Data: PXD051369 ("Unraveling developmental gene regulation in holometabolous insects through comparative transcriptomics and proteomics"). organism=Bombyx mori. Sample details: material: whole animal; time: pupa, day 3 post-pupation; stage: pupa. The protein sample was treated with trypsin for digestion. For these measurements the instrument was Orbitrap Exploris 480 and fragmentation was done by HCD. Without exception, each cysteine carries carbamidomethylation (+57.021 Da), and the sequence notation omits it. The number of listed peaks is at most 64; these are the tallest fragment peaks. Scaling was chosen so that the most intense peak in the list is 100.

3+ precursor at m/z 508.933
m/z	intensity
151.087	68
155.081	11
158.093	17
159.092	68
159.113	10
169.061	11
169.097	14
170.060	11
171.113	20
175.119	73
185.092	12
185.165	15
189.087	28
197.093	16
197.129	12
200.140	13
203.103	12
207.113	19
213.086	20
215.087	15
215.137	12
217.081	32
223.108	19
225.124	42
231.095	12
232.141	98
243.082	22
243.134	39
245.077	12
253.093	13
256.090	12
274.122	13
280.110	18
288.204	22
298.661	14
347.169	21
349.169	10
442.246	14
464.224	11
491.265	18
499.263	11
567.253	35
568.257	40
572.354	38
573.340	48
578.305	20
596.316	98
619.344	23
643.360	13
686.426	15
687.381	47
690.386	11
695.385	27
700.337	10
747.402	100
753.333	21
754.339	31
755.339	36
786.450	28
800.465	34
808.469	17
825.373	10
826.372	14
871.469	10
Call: VADSASWIVPGHGTK 90%
PTMs: none; Monoisotopic mass: 1523.7732 Da; Backbone bonds with an ion: 6 of 14; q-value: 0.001; Organism: Bombyx mori; Order not shown by the fragments: V1-A2, D3-W7, H12-K15
Fragment assignments: y4 442.246, y5 499.263, y6 596.316, y6(2+) 298.661, y7 695.385, y8 808.469, b2 171.113, y6-H2O 578.305, immonium W 159.092